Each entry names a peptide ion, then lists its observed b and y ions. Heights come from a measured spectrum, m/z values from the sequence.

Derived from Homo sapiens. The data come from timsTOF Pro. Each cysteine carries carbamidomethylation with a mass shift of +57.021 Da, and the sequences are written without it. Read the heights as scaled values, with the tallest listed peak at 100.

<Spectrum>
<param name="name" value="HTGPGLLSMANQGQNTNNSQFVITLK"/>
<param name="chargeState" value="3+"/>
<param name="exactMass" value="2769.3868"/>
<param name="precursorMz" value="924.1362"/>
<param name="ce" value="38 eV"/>
<mzs>1563.812 1392.669 1378.733 1266.647 1264.690 1264.610 1207.589 1205.582 1163.642 1149.040 1104.557 1099.506 1079.530 1049.599 1004.499 965.487 961.942 935.556 918.426 903.461 894.450 848.524 846.439 804.383 782.410 763.410 753.899 753.860 720.465 696.838 689.870 676.378 632.848 604.298 582.325 573.397 563.294 474.329 361.245</mzs>
<intensities>59 27 29 31 46 19 30 45 33 64 56 24 67 32 61 32 82 40 37 100 39 25 76 80 38 5 65 72 68 79 88 48 66 40 83 27 47 45 55</intensities>
<assignment>"y14" "b14" "y12" "y24^2" "y11" "b13" "b12" "b23^2" "y10" "b22^2" "y20^2" "b21^2" "b11" "y9" "y18^2" "b10" "b19^2" "y8" "b18^2" "y16^2" "b9" "y7" "y15^2" "b16^2" "y14^2" "b8" "y13^2" "b15^2" "y6" "b14^2" "y12^2" "b7" "y11^2" "b12^2" "y10^2" "y5" "b6" "y4" "y3"</assignment>
</Spectrum>

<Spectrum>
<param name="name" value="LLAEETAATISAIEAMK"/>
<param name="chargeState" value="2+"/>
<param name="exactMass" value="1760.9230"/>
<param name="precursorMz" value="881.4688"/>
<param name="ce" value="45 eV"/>
<mzs>1535.762 1464.725 1335.682 1284.705 1206.640 1105.592 1034.555 1013.551 963.518 900.467 862.470 799.420 749.386 662.354 591.317 556.298 478.233 427.255 349.190 298.213</mzs>
<intensities>41 30 74 26 62 60 55 31 90 35 67 45 97 43 100 67 43 55 62 82</intensities>
<assignment>"y15" "y14" "y13" "b13" "y12" "y11" "y10" "b10" "y9" "b9" "y8" "b8" "y7" "y6" "y5" "b5" "y4" "b4" "y3" "b3"</assignment>
</Spectrum>

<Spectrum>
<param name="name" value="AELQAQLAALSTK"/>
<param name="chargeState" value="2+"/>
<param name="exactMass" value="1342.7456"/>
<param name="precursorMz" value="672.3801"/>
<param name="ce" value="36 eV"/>
<mzs>1143.673 1096.600 1030.589 902.531 896.484 831.493 825.446 754.409 703.435 641.325 590.351 519.314 513.267 448.277 442.230 335.193 314.171</mzs>
<intensities>35 32 29 65 20 33 41 45 25 39 32 100 44 51 22 84 52</intensities>
<assignment>"y11" "b11" "y10" "y9" "b9" "y8" "b8" "b7" "y7" "b6" "y6" "y5" "b5" "y4" "b4" "y3" "b3"</assignment>
</Spectrum>

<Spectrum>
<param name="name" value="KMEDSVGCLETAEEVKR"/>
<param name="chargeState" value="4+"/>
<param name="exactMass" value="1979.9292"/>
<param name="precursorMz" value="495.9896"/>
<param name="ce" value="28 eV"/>
<mzs>961.495 907.365 832.452 747.334 731.405 695.853 690.313 661.292 660.367 646.319 617.808 591.244 537.793 531.325 504.212 481.251 416.730 402.282 389.185 366.206 330.687 260.143</mzs>
<intensities>20 74 45 38 77 51 90 16 69 78 60 29 68 58 59 51 58 52 49 90 100 82</intensities>
<assignment>"y8" "b8" "y7" "b7" "y6" "y12^2" "b6" "b12^2" "y5" "y11^2" "y10^2" "b5" "y9^2" "y4" "b4" "y8^2" "y7^2" "y3" "b3" "y6^2" "y5^2" "b2"</assignment>
</Spectrum>

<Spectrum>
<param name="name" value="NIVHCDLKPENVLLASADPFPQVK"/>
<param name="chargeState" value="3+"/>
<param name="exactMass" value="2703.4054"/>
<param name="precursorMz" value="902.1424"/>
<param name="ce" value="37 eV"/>
<mzs>1285.715 995.507 980.498 902.475 901.478 858.959 830.441 739.319 715.414 710.356 618.361 471.293 228.134</mzs>
<intensities>49 60 32 100 51 22 32 25 15 33 51 39 50</intensities>
<assignment>"y12" "b18^2" "b8" "b16^2" "y8" "b15^2" "y7" "b6" "y6" "b12^2" "y5" "y4" "b2"</assignment>
</Spectrum>

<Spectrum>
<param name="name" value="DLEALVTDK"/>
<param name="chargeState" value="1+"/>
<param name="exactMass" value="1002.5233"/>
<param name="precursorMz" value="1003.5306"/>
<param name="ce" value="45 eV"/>
<mzs>888.504 742.398 646.377 641.350 575.340 542.282 462.256 429.198</mzs>
<intensities>92 47 91 91 100 86 86 100</intensities>
<assignment>"y8" "b7" "y6" "b6" "y5" "b5" "y4" "b4"</assignment>
</Spectrum>